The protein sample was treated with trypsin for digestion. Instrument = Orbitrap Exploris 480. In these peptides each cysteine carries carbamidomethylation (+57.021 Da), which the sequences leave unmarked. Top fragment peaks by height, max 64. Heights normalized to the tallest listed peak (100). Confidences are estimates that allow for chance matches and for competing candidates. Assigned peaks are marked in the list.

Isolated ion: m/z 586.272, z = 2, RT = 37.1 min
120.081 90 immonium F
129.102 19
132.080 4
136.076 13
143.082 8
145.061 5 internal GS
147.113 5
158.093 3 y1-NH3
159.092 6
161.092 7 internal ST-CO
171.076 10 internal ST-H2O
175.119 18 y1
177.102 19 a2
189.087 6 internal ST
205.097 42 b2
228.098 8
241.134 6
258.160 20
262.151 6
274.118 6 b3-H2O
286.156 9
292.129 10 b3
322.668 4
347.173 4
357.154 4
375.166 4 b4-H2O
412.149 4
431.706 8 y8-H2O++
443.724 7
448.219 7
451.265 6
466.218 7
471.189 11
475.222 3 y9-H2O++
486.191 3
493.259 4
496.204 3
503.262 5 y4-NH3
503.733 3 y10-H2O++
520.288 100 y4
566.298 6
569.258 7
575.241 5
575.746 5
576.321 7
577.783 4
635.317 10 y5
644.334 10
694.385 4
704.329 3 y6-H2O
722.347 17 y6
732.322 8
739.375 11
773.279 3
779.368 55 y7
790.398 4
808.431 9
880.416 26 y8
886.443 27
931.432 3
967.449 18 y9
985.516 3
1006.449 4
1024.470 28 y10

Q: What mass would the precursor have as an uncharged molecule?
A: The calculation (m/z − 1.00728) × 2 returns 1170.529 Da.

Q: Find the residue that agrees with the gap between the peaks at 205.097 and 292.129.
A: They sit 87.032 apart, and that matches serine (S) (residue mass 87.032).

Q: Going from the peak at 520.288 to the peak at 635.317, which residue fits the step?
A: For a gap of 115.029, the match is aspartate (D), with residue mass 115.027.

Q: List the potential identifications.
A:
  FGSTGSDPTFR	high

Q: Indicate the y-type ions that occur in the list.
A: y1, y4, y5, y6, y7, y8, y9 and y10.